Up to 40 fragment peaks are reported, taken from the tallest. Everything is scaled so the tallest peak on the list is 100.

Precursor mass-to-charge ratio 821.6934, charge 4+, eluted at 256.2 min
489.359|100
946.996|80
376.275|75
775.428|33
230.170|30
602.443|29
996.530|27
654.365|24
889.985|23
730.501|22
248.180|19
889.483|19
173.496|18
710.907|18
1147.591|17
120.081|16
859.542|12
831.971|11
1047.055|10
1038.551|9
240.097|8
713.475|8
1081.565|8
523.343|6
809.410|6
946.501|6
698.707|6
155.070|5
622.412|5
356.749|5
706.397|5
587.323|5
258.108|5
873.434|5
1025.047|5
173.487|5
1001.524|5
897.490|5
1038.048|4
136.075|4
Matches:
1) (+229.16)-EK(+100.02)SEFK(+229.16)LELDDVTSNMEQIIK(+229.16) [80%]
Neutral mass: 3282.744 Da
Assigned peaks: y(2)+ at 489.359; b(11)++ at 946.996; y(1)+ at 376.275; b(8)++ at 775.428; cleaved tag at 230.170; y(3)+ at 602.443; b(12)++ at 996.530; b(6)++ at 654.365; b(10)++ iso1 at 889.985; y(4)+ at 730.501; b(10)++ at 889.483; b(7)++ at 710.907; b(15)++ at 1147.591; F immonium at 120.081; y(5)+ at 859.542; b(9)++ at 831.971; b(13)++ at 1047.055; b(13)-H2O++ iso1 at 1038.551; int(EQ-H2O) at 240.097; y(4)-NH3+ at 713.475; b(14)-H2O++ at 1081.565; b(2)+ at 587.323; int(EQ) at 258.108; b(13)-H2O++ at 1038.048

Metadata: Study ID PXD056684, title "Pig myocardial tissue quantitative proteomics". The sample was sourced from Sus scrofa domesticus. Sample conditions: strain: Large White; material: myocardial tissue. enzyme=trypsin. The peptide ions were fragmented by HCD; the mass spectrometer was Orbitrap Fusion.